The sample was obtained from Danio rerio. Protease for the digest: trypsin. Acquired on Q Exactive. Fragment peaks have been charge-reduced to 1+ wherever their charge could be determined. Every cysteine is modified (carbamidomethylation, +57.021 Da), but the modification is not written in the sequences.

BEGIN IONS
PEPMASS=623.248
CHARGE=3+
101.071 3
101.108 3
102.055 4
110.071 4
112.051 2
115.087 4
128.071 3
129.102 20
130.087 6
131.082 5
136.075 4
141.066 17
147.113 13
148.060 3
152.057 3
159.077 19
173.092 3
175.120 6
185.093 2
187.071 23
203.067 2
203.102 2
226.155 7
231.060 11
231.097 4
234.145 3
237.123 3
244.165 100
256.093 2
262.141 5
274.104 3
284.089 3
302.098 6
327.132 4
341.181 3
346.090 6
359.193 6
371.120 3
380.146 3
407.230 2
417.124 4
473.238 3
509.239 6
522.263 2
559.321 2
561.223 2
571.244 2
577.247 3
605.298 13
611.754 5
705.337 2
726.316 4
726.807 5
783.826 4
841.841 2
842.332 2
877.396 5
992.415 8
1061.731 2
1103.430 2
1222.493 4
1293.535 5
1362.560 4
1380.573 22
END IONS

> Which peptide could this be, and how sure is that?
ADDDASATEDGDKKEDGE
P(correct): 99%

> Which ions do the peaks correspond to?
y1 (148.060), y5 (577.247), y6 (705.337), y8 (877.396), y9 (992.415), y10++ (561.223), y11 (1222.493), y11++ (611.754), y12 (1293.535), y13 (1380.573), y14++ (726.316), y15++ (783.826), b2 (187.071), b3 (302.098), b4 (417.124), y10-H2O (1103.430), y13-H2O (1362.560), b3-H2O (284.089), a2 (159.077), a3 (274.104), internal DDD (346.090), Imm-K (101.108), Imm-E (102.055)

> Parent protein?
Non-histone chromosomal protein HMG-like (hmgn1b, A0A0R4IBX9), residues 70 to 87.

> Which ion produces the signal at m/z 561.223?
It is y10++ at m/z 561.223: the last 10 residues (EDGDKKEDGE), charge 2+.

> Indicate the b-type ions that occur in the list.
b2, b3 and b4.

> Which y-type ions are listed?
y1, y5, y6, y8, y9, y10, y11, y12, y13, y14 and y15.